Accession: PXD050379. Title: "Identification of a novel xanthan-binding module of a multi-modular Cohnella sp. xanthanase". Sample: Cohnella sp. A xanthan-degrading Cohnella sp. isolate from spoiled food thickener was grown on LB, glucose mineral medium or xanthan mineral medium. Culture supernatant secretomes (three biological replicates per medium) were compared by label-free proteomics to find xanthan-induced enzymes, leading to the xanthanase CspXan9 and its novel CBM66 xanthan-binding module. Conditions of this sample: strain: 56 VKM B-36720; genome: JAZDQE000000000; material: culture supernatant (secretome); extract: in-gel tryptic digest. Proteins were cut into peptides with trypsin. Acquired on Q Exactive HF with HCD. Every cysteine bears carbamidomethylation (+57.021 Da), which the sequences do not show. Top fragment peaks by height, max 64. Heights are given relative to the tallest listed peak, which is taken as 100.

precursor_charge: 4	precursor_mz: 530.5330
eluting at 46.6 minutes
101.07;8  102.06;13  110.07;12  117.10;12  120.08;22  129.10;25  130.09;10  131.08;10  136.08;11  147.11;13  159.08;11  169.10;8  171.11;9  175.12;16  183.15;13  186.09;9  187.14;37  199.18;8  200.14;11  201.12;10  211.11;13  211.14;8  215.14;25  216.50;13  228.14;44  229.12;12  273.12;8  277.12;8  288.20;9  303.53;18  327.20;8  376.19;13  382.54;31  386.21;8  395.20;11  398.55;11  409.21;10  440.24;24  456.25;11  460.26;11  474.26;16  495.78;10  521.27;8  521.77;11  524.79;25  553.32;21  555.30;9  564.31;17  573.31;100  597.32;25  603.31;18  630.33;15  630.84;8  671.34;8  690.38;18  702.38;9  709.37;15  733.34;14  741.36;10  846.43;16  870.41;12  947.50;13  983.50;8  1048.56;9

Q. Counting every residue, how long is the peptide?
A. The peptide has 20 residues.

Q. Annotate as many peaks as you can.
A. y1 at 175.12, y4 at 440.24, y5 at 553.32, y6 at 690.38, y9 at 947.50, y9++ at 474.26, y10 at 1048.56, y10++ at 524.79, y11++ at 573.31, y11+++ at 382.54, y12++ at 630.33, y14++ at 709.37, b2 at 228.14, b3 at 327.20, b4 at 456.25, b5 at 603.31, b6 at 702.38, y11-H2O++ at 564.31, b2-NH3 at 211.11, a2 at 200.14, int. SA-CO at 131.08, int. SA at 159.08, int. LG at 171.11, int. AN at 186.09, int. SL at 201.12, int. VE at 229.12, int. SAN at 273.12, int. EF at 277.12, int. VEF at 376.19, int. GSLH at 395.20, immonium Q at 101.07, immonium E at 102.06, immonium H at 110.07, immonium F at 120.08

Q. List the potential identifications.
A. {"VQVEFVSANPTGSLHLGHAR": "very strong"}

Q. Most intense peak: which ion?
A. m/z: 573.31 | Ion: y11++ | Description: the last 11 residues (PTGSLHLGHAR), charge 2+

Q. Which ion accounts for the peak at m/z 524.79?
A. What appears at m/z 524.79 is y10++, namely the last 10 residues (TGSLHLGHAR), charge 2+.